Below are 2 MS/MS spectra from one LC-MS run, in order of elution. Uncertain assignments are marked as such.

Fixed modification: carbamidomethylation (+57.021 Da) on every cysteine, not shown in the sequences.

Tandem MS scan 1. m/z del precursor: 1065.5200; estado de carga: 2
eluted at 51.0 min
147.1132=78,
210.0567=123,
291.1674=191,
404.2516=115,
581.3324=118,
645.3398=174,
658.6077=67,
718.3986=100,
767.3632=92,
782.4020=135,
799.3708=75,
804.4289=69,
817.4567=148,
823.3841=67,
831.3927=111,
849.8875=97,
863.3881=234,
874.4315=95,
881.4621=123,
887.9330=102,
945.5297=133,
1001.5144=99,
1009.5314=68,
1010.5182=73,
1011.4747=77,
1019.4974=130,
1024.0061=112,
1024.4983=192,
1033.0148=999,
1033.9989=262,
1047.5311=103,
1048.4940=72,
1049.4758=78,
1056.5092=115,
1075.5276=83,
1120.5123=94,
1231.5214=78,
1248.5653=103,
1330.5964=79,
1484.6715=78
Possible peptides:
  M[+15.9949]REIVHVQAGQCGN[+0.9840]QIGSK via the M+1 peak, possible
  M[+15.9949]REIVHVQAGQ[+0.9840]CGNQIGSK via the M+1 peak, unlikely
Fragment matches for the leading candidate: y1 +K (147.11); y3 +GS (291.17); y4 +I (404.25); y10 (1049.48); y11 +A (1120.51); y12 +Q (1248.57); y14 +HV (1484.67); b5 (645.34); b6 +H (782.40); b7 +V (881.46); b8 +Q (1009.53); b14 2+ (799.37); b15 2+ +Q (863.39); y12-NH3 (1231.52); y13-NH3 (1330.60); b6-CH4SO (718.40); b8-CH4SO (945.53); parent-CH4SO 2+ (1033.01); parent-NH3 2+ (1056.51)

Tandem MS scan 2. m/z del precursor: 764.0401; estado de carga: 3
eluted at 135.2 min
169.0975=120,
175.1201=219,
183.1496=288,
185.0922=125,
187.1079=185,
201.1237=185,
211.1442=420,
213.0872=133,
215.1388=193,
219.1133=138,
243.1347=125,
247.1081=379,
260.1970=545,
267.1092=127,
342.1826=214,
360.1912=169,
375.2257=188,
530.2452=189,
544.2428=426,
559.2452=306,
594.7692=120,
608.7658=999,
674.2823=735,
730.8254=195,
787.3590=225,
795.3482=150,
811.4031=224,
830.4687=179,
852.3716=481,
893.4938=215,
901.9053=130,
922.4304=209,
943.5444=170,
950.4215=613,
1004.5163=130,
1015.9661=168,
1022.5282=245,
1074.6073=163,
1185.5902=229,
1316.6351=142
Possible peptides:
  TREGN[+0.9840]DLYHEMIEGGVIDLK, probable
Fragment matches: y2 +LK (260.20); y3 +D (375.23); y8 (830.47); y9 +I (943.54); b5 (559.25); b6 +D (674.28); b7 +L (787.36); b8 +Y (950.42); b9 2+ +H (544.24); b10 2+ +E (608.77); b12 2+ +MI (730.83); b13 2+ +E (795.35); b15 2+ +GG (852.37); b16 2+ +V (901.91); b18 2+ +ID (1015.97); a8 (922.43); int IE-CO (215.14); int IE (243.13); int HE (267.11)

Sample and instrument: The study covers Caenorhabditis elegans and Homo sapiens. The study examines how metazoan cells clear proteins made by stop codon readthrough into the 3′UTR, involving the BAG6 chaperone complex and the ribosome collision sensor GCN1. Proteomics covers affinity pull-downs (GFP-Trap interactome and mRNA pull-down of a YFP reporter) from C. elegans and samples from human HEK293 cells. The enzyme used for digestion was trypsin. These are HCD spectra acquired on Q Exactive HF.